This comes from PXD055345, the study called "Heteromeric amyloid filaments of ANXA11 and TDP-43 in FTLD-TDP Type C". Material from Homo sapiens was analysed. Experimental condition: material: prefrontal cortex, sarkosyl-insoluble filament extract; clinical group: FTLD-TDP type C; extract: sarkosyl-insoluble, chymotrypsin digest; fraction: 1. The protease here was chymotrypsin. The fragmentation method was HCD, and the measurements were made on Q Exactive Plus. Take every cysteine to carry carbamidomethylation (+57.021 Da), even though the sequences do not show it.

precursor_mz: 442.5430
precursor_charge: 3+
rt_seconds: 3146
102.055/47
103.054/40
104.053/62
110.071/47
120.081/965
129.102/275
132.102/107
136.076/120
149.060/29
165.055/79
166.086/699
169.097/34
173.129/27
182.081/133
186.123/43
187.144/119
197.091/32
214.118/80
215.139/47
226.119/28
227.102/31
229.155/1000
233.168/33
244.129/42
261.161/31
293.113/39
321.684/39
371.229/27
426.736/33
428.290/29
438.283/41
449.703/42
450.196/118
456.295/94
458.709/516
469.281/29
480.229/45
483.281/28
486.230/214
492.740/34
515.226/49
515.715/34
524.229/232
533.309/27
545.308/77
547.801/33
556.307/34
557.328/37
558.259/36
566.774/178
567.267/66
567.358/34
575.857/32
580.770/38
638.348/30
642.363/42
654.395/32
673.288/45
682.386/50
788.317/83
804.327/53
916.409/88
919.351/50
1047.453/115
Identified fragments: 166.086 (y1 +F), 244.129 (b2 +KD), 916.409 (b8), 458.709 (b8(2+)), 1047.453 (b9 +M), 524.229 (b9(2+)), 580.770 (b10(2+) +I), 261.161 (y2-H2O), 226.119 (b2-H2O), 227.102 (b2-NH3), 449.703 (b8-H2O(2+)), 450.196 (b8-NH3(2+)), 515.226 (b9-H2O(2+)), 515.715 (b9-NH3(2+)), 104.053 (immonium M), 120.081 (immonium F)
Potential peptides:
- KDSAQRDDMIF - 0.90
Modified residues: none | Chemical formula: C55H88N16O20S | Calculated monoisotopic mass: 1324.6082 Da | Error: -0.7 ppm | Matched intensity: 44% | From protein: Sodium/potassium-transporting ATPase subunit beta-1 (ATP1B1, P05026) | Measured neutral mass: 1324.607 Da | Residues the ladder does not order: K1-D2, S3-D8